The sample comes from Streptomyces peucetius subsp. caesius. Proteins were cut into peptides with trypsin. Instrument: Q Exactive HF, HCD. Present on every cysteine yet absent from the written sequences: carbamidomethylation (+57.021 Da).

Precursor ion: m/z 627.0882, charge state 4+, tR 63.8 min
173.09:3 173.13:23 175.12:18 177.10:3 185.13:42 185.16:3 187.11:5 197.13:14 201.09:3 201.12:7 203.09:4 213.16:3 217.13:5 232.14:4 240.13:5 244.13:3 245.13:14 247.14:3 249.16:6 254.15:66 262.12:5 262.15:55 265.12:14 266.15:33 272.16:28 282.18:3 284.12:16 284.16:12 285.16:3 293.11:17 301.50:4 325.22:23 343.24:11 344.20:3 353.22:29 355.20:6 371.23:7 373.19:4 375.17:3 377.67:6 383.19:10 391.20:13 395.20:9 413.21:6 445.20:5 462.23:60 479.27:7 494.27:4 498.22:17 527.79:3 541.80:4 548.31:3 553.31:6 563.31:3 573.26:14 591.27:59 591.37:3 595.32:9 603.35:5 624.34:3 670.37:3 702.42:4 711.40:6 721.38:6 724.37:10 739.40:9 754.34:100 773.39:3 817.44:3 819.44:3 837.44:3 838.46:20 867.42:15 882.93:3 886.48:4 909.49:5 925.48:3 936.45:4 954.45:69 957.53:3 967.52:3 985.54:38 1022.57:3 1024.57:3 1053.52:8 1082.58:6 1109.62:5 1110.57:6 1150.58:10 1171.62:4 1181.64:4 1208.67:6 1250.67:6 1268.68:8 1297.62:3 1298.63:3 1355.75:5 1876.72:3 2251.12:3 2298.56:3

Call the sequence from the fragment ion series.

The precursor at m/z 627.0882 with charge 4+ has a neutral mass of 2504.324 Da.

From the C-terminus, the y series, with water plus one proton (19.018) as its origin:
y1 175.12: +156.10 = R
y2 262.15: +87.03 = S
y3 391.20: +129.05 = E
y4 462.23: +71.03 = A
y5 591.27: +129.04 = E
y6 754.34: +163.07 = Y
y7 867.42: +113.08 = L/I
y8 954.45: +87.03 = S
y9 1053.52: +99.07 = V
y10 1150.58: +97.06 = P
Gap between the last y ion and the whole peptide (MH+): 1354.75 = a gap, not read here

In the b series, reading runs from the N-terminus and begins at a proton (1.007):
b2 185.13: +184.12 = a gap that could be A + L/I
b3 272.16: +87.03 = S
b4 371.23: +99.07 = V
b 1109.62: +738.39 = a gap, not read here
b 1208.67: +99.05 = V
b 1355.75: +147.08 = F

That gives {184.12}SV{738.39}VFPVSLYEAESR; these steps do not settle the rest. I and L are not distinguished.

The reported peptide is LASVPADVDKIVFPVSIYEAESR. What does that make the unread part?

LA accounts for the 184.12 gap (calc. 184.121).
PADVDKI accounts for the 738.39 gap (calc. 738.391).
The peptide's calculated mass is 2504.316 Da.

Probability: 99%
Annotation: 173.09 int. EA-28 | 173.13 int. SI-28 | 175.12 y1 | 185.13 b2 | 185.16 int. IV-28 | 187.11 int. SV | 197.13 int. VP | 201.09 int. EA | 201.12 int. SI | 213.16 int. IV | 244.13 int. DK | 245.13 y2-17 | 247.14 int. VF | 254.15 b3-18 | 262.15 y2 | 265.12 int. YE-28 | 266.15 int. SVP-18 | 272.16 b3 | 284.12 int. PAD | 284.16 int. SVP | 293.11 int. YE | 343.24 a4 | 344.20 int. VFP | 353.22 b4-18 | 355.20 int. ASVP | 371.23 b4 | 373.19 y3-18 | 377.67 y6^2+ | 383.19 int. VPAD | 391.20 y3 | 445.20 y4-17 | 462.23 y4 | 498.22 int. PADVD | 573.26 y5-18 | 591.27 y5 | 754.34 y6 | 819.44 y14^2+ | 867.42 y7 | 936.45 y8-18 | 954.45 y8 | 1022.57 b19^2+ | 1053.52 y9 | 1109.62 b11 | 1150.58 y10 | 1208.67 b12 | 1355.75 b13